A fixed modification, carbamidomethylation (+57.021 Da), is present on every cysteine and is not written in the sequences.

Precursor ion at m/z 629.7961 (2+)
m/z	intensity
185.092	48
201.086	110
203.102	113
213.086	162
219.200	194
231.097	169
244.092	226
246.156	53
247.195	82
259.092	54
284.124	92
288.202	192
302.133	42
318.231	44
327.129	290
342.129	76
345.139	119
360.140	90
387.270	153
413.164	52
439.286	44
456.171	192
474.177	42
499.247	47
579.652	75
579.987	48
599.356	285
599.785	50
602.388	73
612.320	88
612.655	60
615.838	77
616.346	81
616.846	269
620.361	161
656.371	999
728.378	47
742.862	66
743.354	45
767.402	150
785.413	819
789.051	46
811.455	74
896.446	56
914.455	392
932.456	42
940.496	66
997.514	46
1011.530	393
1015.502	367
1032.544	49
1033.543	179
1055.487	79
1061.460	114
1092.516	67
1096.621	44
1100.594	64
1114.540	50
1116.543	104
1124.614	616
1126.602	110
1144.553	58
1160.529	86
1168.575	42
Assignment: [Carbamyl]-AETEEGPDVLR (confidence 99%)
Calculated mass: 1257.5837 Da
Taxon: Homo sapiens
Residues whose order the peaks leave open: P7-D8, L10-R11
Assignments:
y2+ +LR: 288.20
y3+ +V: 387.27
y5+ +PD: 599.36
y6+ +G: 656.37
y7+ +E: 785.41
y8+ +E: 914.46
y9+ +T: 1015.50
y10+ +E: 1144.55
b2+ +[Carbamyl]-AE: 244.09
b3+ +T: 345.14
b4+ +E: 474.18
y7-H2O+: 767.40
y8-H2O+: 896.45
y9-H2O++: 499.25
b3-H2O+: 327.13
b4-H2O+: 456.17
int PD-CO: 185.09
int ET-CO: 203.10
int PD: 213.09
int ET: 231.10
int EE: 259.09
int EGP: 284.12
int ETE-H2O: 342.13
int ETE: 360.14
int EEGP: 413.16

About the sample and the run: Organism of origin: Homo sapiens. Digest: trypsin. Dissociation method: HCD.